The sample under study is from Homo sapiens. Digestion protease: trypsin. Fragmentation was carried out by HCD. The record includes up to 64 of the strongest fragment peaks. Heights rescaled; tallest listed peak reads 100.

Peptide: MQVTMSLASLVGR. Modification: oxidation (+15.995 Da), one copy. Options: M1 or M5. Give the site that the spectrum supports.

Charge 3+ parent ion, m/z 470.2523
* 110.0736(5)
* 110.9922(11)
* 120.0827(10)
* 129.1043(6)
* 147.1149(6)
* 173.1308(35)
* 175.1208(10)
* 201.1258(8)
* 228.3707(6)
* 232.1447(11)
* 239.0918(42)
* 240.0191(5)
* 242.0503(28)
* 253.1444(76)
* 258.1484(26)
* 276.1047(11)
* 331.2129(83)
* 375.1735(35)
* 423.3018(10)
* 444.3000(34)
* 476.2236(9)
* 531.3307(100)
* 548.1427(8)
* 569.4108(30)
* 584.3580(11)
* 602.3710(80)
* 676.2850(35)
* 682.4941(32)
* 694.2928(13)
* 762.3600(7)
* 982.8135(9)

The site of modification is M1; the peptide is M[+15.9949]QVTMSLASLVGR. b2 at 276.1047, b3 at 375.1735 and b4 at 476.2236 will fit M1 but will not fit M5.

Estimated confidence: very strong, 99%
Assignments:
173.1308 → internal VT-CO
175.1208 → y1
201.1258 → internal VT
232.1447 → y2
276.1047 → b2
331.2129 → y3
375.1735 → b3
444.3000 → y4
476.2236 → b4
531.3307 → y5
584.3580 → y6-H2O
602.3710 → y6
676.2850 → b6-H2O
694.2928 → b6